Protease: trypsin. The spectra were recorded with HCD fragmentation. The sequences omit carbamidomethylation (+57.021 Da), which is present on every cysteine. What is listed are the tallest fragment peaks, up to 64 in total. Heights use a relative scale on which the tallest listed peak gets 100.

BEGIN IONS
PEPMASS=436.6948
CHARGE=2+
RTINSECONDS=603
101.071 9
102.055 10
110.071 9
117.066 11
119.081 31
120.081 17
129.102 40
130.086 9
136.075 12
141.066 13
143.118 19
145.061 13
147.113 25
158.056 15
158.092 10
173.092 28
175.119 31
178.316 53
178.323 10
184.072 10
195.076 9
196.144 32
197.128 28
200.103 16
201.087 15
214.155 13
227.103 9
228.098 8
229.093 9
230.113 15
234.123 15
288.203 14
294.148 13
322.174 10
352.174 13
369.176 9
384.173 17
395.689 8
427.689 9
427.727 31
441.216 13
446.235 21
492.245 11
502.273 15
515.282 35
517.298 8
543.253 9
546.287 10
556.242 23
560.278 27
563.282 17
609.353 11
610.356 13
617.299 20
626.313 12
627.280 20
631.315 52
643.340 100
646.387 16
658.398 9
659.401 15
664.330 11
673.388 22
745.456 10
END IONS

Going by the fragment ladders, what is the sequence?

Given a precursor m/z of 436.6948 and a charge of 2+, the neutral mass equals 871.375 Da.

For the y series, read from the C-terminus and start from water plus a proton (19.018):
y1 147.113: +128.095 = K
y2 294.148: +147.035 = M(+15.99)
y3 441.216: +147.068 = F
y4 556.242: +115.026 = D
y5 627.280: +71.038 = A
From the last y ion to the intact peptide (MH+): 245.10 = possibly M + N (order not shown)

The steps fix {245.10}ADFM[Oxidation]K, where a mass stands for residues that they leave open.

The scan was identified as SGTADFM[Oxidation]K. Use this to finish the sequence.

- SGT: calculated 245.101, observed 245.10
Its calculated mass is 871.375 Da, and the precursor gives 871.375.

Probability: 99%
Annotated peaks: a2 = 117.07 | immonium F = 120.08 | y1-H2O = 129.10 | y1-NH3 = 130.09 | b2 = 145.06 | y1 = 147.11 | b3-H2O = 228.10 | y2 = 294.15 | y7-H2O^2+ = 384.17 | prec-H2O^2+ = 427.69 | y3 = 441.22 | y4-CH4SO = 492.25 | y4 = 556.24 | y5-CH4SO = 563.28 | y5 = 627.28 | y6-CH4SO = 664.33